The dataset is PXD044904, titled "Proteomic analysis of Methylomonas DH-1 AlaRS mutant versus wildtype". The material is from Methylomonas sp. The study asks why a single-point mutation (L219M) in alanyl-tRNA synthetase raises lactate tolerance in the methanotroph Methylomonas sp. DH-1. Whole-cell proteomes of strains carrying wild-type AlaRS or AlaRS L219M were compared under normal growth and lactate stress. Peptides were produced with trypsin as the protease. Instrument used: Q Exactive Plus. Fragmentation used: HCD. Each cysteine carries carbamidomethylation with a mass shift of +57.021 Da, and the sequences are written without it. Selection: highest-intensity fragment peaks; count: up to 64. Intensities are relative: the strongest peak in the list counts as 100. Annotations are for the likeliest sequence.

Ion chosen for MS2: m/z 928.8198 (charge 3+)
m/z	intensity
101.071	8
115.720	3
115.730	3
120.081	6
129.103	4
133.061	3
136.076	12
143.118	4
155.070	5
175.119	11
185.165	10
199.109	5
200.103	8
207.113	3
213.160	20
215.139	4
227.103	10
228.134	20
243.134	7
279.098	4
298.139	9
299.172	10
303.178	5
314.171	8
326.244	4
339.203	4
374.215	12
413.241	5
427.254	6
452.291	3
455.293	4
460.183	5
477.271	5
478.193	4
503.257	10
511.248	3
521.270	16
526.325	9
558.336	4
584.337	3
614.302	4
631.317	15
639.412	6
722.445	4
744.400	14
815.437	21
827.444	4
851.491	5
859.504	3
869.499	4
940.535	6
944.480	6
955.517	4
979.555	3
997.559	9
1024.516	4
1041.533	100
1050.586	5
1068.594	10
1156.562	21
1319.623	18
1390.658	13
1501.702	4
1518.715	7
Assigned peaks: imm(Q) 101.071, imm(Y) 136.076, y1 175.119, a2 185.165, int(PE-CO) 199.109, int(QA) 200.103, b2 213.160, int(LT) 215.139, int(PE) 227.103, int(VQ) 228.134, int(LE) 243.134, int(YD) 279.098, int(PEA) 298.139, int(VQA) 299.172, y2 303.178, int(LEA) 314.171, b3 326.244, y3 374.215, int(LLEA) 427.254, int(QAYD) 478.193, y4 503.257, y9 2+ 521.270, b5 526.325, y5 631.317, b6 639.412, b7-H2O 722.445, y6 744.400, y7 815.437, b8-H2O 851.491, b8 869.499, b9 940.535, y8 944.480, b10-H2O 979.555, b10 997.559, y9 1041.533, b11-H2O 1050.586, b11 1068.594, y10 1156.562, y11 1319.623, y12 1390.658, y13-NH3 1501.702, y13 1518.715
Matches:
1) VLLEALTEAGAVVQAYDPEALQEAQR - almost certain, 99%
Modified residues: none
Formula: C122H198N32O42
Share of listed intensity explained: 85%
Bond coverage: 21 of 25
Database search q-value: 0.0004
Source protein: UDP-glucose 6-dehydrogenase (A1507_03630, A0A177N005)